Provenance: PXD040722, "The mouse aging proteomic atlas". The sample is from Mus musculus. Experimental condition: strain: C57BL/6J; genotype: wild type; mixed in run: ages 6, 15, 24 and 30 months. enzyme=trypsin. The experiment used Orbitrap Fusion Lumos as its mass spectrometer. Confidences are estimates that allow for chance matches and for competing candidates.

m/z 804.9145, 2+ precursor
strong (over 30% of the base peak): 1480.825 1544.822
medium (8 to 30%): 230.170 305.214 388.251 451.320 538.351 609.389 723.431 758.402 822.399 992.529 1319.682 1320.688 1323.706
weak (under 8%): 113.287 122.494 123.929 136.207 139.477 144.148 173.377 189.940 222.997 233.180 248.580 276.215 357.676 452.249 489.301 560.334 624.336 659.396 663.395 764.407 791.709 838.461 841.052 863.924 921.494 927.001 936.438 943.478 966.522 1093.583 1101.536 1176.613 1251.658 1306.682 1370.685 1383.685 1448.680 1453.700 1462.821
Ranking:
- [TMTpro]-M[Oxidation]TAM[Oxidation]DNASK[TMTpro] (0.90)
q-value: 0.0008
Protein: ATP synthase F(1) complex subunit gamma, mitochondrial (Atp5f1c, Q91VR2)
Protein's organism: Mus musculus
Fragment assignments:
305.214	cleaved tag
451.320	y1
452.249	b1
489.301	b2-CH4SO
538.351	y2
560.334	b3-CH4SO
609.389	y3
624.336	b3
723.431	y4
822.399	b5-CH4SO
838.461	y5
921.494	y6-CH4SO
936.438	b6-CH4SO
992.529	y7-CH4SO
1093.583	y8-CH4SO